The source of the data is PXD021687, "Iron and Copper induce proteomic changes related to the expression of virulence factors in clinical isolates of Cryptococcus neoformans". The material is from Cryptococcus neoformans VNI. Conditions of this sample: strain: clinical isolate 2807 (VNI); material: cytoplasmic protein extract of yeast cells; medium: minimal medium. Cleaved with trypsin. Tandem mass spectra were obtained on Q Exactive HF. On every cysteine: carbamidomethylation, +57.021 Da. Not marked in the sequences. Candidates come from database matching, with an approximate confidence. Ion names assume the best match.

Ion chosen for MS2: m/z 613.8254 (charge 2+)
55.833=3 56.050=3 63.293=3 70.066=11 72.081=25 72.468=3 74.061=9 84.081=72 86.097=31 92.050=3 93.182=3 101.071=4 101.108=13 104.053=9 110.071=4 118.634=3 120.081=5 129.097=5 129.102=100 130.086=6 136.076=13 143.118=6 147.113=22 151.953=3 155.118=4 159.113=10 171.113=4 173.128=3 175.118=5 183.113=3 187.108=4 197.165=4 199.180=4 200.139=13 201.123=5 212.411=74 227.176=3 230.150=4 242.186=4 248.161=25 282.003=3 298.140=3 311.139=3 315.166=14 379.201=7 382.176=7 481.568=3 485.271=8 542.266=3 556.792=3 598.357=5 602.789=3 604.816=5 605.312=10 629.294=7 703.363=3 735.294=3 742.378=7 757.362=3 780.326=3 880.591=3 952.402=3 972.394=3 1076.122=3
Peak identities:
147.113	y1 +K
248.161	y2 +T
379.201	y3 +M
542.266	y4 +Y
629.294	y5 +S
742.378	y6 +I
200.139	b2 +KA
315.166	b3 +D
485.271	b5 +GI
598.357	b6 +I
129.102	y1-H2O
130.086	y1-NH3
230.150	y2-H2O
183.113	b2-NH3
298.140	b3-NH3
101.108	a1
604.816	precursor-H2O++
605.312	precursor-NH3++
74.061	imm T
84.081	imm K-NH3
86.097	imm L/I
104.053	imm M
136.076	imm Y
Assignment: KADGIISYMTK
Estimated confidence: 99%
Modifications: none; Elemental formula: C54H91N13O17S; Monoisotopic mass: 1225.6377 Da; Precursor error: -1.2 ppm; Explained intensity: 61%; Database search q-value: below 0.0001; From protein: Protein disulfide-isomerase (CNAG_06240, J9VW50); Organism: Cryptococcus neoformans; Measured neutral mass: 1225.636 Da; Stretches of unproven order: K1-A2, G4-I5